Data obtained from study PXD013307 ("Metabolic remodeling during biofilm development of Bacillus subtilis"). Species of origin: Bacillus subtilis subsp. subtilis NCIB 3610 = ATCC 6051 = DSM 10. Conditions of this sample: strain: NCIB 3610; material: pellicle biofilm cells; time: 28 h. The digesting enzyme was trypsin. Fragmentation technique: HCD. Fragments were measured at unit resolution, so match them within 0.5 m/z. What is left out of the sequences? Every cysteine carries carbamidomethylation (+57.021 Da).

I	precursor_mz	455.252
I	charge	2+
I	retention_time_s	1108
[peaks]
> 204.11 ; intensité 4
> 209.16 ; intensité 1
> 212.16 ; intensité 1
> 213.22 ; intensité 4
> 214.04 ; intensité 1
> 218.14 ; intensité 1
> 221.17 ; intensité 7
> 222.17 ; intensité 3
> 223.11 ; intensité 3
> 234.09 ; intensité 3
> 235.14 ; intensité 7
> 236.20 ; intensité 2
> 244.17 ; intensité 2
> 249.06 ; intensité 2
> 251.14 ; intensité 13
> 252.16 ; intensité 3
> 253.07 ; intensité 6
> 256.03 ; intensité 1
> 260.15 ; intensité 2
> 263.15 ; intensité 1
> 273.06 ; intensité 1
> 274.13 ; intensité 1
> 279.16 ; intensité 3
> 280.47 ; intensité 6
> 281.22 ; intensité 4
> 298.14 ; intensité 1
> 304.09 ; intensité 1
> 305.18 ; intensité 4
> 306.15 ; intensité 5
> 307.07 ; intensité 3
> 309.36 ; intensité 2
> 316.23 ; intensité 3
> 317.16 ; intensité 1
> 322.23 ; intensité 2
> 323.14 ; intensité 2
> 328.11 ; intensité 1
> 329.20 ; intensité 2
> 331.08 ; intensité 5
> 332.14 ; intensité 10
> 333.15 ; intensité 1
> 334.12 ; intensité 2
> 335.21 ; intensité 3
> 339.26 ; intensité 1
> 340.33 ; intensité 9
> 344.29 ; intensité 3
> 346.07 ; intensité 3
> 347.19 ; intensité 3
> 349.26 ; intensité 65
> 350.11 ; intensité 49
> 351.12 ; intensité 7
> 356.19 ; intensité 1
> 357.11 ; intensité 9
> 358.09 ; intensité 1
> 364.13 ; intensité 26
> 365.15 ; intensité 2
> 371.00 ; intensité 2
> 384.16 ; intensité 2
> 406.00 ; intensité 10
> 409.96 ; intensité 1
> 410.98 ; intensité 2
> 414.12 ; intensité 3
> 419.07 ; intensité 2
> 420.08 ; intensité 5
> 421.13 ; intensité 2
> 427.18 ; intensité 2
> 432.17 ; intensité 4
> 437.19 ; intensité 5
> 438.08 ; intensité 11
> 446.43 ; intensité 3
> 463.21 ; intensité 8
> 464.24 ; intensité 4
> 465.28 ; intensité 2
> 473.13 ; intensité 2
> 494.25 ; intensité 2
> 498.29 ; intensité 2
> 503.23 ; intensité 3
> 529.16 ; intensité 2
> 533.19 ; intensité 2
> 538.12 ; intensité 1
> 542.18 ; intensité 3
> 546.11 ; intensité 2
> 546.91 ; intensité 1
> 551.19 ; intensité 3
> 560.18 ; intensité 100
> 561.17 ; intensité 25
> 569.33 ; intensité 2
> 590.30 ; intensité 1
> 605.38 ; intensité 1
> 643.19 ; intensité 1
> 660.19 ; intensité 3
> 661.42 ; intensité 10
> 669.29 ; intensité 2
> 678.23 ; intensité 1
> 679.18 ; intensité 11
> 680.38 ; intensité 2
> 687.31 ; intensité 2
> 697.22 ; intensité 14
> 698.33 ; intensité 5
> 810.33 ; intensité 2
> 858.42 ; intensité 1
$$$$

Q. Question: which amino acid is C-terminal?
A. K, lysine.

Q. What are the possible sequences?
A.
  VLHPVCGK - 0.99

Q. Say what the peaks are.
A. 204.11 (y2); 213.22 (b2); 332.14 (b3-18); 346.07 (y3-18); 349.26 (y6^2); 364.13 (y3); 365.15 (y3 M+1); 406.00 (y7^2); 463.21 (y4); 560.18 (y5); 561.17 (y5 M+1); 697.22 (y6); 698.33 (y6 M+1)

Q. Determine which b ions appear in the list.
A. b2.